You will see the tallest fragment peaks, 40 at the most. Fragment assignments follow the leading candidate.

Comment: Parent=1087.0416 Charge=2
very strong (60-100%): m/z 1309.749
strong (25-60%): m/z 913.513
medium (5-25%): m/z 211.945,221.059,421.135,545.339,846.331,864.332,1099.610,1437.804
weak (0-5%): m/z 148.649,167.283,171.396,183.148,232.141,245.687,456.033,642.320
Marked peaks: 232.141 = y(2) | 545.339 = y(5) | 913.513 = y(9) | 1099.610 = y(11) | 1309.749 = y(13) | 1437.804 = y(15) | 221.059 = b(2) | 421.135 = b(4) | 864.332 = b(9) | 846.331 = b(9)-H2O
Top hit: GM(diox)EAVDTGAPISVPVGDVTLGR
Est. probability: 40%
Alternative assignments: another sequence or form, 60%

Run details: The sample comes from Bacillus subtilis subsp. subtilis str. 168. The peptides result from digestion with trypsin. MS/MS acquired on Q Exactive.